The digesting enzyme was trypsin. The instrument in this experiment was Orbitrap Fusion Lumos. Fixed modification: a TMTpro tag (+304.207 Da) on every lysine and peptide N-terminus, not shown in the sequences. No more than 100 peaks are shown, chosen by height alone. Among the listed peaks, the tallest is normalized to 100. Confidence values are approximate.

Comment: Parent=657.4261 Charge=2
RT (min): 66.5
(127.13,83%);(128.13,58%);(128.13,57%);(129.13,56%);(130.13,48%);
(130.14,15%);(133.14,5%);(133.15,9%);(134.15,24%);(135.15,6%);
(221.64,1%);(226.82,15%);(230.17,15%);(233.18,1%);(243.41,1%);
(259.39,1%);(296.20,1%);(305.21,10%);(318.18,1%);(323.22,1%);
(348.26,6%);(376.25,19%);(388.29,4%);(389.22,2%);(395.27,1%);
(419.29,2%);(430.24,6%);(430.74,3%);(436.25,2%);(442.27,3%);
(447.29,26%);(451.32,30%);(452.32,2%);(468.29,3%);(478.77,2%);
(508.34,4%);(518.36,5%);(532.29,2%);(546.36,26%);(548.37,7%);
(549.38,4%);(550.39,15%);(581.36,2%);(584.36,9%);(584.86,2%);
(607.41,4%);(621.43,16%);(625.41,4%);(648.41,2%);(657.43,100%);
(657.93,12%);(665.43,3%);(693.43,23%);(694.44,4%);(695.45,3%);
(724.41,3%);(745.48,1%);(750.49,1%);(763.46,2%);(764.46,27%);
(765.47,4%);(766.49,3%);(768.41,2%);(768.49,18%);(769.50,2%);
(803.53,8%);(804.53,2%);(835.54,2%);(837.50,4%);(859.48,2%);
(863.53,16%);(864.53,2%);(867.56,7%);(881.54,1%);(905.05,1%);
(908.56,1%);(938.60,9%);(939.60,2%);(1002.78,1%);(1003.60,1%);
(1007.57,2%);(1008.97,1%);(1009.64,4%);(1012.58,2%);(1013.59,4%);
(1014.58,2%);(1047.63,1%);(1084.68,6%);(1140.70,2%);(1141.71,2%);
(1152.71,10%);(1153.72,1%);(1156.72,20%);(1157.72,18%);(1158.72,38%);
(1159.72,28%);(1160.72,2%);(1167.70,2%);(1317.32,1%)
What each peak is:
657.43  parent^2
127.13  reporter
128.13  reporter
128.13  reporter
129.13  reporter
130.13  reporter
451.32  y1
764.46  b5
447.29  b2
546.36  b3
134.15  reporter
693.43  b4
376.25  b1
768.49  y4
863.53  b6
621.43  y3
130.14  reporter
550.39  y2
657.93  parent^2 M+1
305.21  cleaved tag
938.60  y6
133.15  reporter
867.56  y5
348.26  a1
135.15  reporter
133.14  reporter
518.36  a3
765.47  b5 M+1
665.43  a4
419.29  a2
835.54  a6
769.50  y4 M+1
939.60  y6 M+1
452.32  y1 M+1
389.22  internal AVFA
864.53  b6 M+1
750.49  y4-18
318.18  internal AVF
Sequence: AAVFAVK (confident)
Modified residues: only the fixed ones | Elemental formula: C50[13C]14H106N10[15N]4O14 | Bond coverage: 6 of 6 | Observed mass: 1312.838 Da